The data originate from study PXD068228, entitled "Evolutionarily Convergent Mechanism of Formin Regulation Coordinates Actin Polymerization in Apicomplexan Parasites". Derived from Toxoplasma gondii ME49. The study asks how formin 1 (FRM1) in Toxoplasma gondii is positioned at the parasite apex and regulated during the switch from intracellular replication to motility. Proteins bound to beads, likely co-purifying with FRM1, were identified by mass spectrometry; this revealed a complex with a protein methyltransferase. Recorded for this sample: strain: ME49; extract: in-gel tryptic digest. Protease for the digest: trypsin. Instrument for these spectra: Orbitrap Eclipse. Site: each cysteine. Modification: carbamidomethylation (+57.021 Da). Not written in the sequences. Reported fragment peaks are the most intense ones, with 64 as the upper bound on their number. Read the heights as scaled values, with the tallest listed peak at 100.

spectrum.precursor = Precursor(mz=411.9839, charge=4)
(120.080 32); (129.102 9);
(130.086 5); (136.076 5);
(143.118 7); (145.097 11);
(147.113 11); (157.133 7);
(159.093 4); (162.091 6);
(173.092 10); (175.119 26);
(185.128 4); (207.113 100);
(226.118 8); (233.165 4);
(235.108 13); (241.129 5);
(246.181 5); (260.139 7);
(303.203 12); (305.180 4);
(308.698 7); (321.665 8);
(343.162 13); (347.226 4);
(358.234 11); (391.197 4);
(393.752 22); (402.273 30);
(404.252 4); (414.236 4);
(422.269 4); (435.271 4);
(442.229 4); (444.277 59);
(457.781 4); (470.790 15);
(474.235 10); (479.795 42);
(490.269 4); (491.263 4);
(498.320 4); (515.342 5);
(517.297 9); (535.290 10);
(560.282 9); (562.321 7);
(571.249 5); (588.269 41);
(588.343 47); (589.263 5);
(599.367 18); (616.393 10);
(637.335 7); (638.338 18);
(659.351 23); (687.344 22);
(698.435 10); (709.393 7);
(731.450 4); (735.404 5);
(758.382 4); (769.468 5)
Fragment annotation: 175.119 = y1+; 515.342 = y4+; 616.393 = y5+; 308.698 = y5++; 358.234 = y6++; 393.752 = y7++; 444.277 = y8++; 479.795 = y9++; 474.235 = b4+; 588.269 = b5+; 687.344 = b6+; 758.382 = b7+; 498.320 = y4-NH3+; 599.367 = y5-NH3+; 698.435 = y6-NH3+; 769.468 = y7-NH3+; 435.271 = y8-H2O++; 470.790 = y9-H2O++; 241.129 = b2-NH3+; 571.249 = b5-NH3+; 560.282 = a5+; 659.351 = a6+
Rank 1: TRESNVATAVTALRR, near certain
Intensity explained: 43%; Bonds covered: 9 of 14; Protein's organism: Toxoplasma gondii; Precursor neutral mass: 1643.906 Da; Stretches of unproven order: T1-S4, A12-R14
Probable co-eluting peptide: SFADVGVK [z=2] - 147.113 = y1+; 235.108 = b2+; 246.181 = y2+; 303.203 = y3+; 402.273 = y4+; 517.297 = y5+; 735.404 = y7+